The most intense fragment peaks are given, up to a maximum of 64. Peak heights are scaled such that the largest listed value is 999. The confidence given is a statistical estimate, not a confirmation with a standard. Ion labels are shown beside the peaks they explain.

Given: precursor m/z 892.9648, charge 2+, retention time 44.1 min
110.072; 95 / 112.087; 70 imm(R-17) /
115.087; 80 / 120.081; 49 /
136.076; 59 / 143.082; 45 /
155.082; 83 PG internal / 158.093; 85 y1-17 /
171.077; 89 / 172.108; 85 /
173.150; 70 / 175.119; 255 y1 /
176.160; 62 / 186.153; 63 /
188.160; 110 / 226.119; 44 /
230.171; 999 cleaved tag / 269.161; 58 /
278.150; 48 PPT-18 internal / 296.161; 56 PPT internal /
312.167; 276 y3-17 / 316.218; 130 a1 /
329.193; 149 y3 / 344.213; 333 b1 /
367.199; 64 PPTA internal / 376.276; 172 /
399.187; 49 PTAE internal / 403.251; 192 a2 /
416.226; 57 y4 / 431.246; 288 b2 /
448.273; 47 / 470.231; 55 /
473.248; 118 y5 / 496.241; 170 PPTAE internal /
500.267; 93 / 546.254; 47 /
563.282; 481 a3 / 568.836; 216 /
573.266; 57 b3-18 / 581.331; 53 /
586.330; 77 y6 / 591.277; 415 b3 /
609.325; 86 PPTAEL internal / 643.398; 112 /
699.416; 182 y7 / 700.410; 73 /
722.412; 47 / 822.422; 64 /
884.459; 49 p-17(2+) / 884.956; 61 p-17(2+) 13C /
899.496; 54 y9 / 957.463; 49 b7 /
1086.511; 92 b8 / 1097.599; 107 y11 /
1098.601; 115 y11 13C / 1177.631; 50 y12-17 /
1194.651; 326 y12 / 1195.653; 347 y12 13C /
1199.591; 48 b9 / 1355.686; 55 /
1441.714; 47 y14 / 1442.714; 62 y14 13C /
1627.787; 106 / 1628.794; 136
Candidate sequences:
1. [TMT6plex]-NSC[Carbamidomethyl]PPTAELLGSPGR [99%]
Elemental formula: C72[13C]4H126N21[15N]O25S
Calculated monoisotopic mass: 1783.9090 Da
Error: +3.4 ppm
Matched intensity: 74%
Bond coverage: 12 of 14
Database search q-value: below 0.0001
Measured neutral mass: 1783.915 Da
Residues whose order the peaks leave open: P5-T6, P13-G14

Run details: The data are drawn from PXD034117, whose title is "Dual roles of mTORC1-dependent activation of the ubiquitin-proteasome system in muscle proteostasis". The analysed material came from Mus musculus. Sample conditions: material: skeletal muscle. Protease used: trypsin. Note that the instrument was Q Exactive HF.